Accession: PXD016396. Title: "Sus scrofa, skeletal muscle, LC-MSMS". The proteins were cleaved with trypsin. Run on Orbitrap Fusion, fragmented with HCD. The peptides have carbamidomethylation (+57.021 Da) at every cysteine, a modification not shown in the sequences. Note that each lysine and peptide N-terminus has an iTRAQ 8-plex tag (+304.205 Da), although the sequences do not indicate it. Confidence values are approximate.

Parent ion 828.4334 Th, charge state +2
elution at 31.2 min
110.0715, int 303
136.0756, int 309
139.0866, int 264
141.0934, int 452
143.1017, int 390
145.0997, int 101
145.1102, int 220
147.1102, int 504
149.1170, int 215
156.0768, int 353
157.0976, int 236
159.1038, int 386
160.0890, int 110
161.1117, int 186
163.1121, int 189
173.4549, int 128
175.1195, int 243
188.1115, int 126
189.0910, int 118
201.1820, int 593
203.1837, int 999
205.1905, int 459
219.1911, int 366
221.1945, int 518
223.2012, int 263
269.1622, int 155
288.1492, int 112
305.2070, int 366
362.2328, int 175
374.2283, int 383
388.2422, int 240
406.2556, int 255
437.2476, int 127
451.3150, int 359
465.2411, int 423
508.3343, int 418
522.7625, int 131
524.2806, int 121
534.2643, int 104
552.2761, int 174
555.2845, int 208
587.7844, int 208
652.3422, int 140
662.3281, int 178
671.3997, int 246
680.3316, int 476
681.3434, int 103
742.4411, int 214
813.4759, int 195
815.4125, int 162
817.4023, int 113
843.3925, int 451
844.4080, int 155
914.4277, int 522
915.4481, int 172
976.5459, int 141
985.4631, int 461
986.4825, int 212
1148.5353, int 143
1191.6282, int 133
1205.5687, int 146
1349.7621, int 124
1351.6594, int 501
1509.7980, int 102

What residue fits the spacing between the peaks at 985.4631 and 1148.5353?
The peaks are 163.0722 apart, matching tyrosine (Y) with residue mass 163.0633.

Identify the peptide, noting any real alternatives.
CSQYAAYGK
Chance of being right: 0.99

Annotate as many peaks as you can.
136.08 -> Y immonium | 437.25 -> a1 | 451.32 -> y1 | 465.24 -> b1 | 508.33 -> y2 | 524.28 -> a2 | 534.26 -> b2-H2O | 552.28 -> b2 | 652.34 -> a3 | 662.33 -> b3-H2O | 671.40 -> y3 | 680.33 -> b3 | 742.44 -> y4 | 813.48 -> y5 | 843.39 -> b4 | 914.43 -> b5 | 976.55 -> y6 | 985.46 -> b6 | 1148.54 -> b7 | 1191.63 -> y8 | 1205.57 -> b8

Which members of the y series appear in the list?
y1, y2, y3, y4, y5, y6 and y8.